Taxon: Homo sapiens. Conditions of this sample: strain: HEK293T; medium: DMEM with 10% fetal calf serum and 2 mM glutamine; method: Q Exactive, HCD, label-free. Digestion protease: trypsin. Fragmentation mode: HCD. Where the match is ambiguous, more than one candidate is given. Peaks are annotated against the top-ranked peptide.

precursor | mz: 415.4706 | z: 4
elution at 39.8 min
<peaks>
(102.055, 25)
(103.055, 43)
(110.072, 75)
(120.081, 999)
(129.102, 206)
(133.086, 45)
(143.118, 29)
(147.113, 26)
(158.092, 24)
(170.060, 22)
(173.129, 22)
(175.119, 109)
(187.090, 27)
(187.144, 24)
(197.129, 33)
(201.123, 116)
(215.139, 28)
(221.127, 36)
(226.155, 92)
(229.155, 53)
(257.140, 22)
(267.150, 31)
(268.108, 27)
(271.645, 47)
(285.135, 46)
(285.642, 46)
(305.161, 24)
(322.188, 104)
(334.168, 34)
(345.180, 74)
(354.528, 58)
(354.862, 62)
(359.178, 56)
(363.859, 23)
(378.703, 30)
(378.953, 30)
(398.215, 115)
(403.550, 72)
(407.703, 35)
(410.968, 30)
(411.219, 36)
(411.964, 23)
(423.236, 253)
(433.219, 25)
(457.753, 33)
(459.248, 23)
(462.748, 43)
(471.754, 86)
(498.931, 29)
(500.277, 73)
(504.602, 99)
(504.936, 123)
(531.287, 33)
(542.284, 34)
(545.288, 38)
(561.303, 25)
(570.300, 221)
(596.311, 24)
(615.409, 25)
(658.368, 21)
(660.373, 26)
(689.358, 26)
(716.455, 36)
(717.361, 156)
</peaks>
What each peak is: 175.119 -> y1, 322.188 -> y2, 423.236 -> y3, 570.300 -> y4, 504.602 -> y11^3, 378.703 -> y11^4, 285.135 -> b2, 285.642 -> b4^2, 359.178 -> b5^2, 407.703 -> b6^2, 471.754 -> b7^2, 545.288 -> b8^2, 363.859 -> b8^3, 158.092 -> y1-NH3, 305.161 -> y2-NH3, 462.748 -> b7-H2O^2, 257.140 -> a2, 410.968 -> precursor-H2O^4, 411.219 -> precursor-NH3^4, 226.155 -> int PK, 433.219 -> int REF, 102.055 -> imm. E, 110.072 -> imm. H, 120.081 -> imm. F, 378.953 -> y11^4 13C, 504.936 -> y11^3 13C
Ranked matches:
* FHREFPKFFTFR [very high, 99%]
Chemical formula: C83H111N21O16 | Mass error: +0.9 ppm | Explained intensity: 60% | Backbone bonds with an ion: 10 of 11 | Organism: Homo sapiens | Precursor neutral mass: 1657.853 Da | Order not shown by the fragments: R3-E4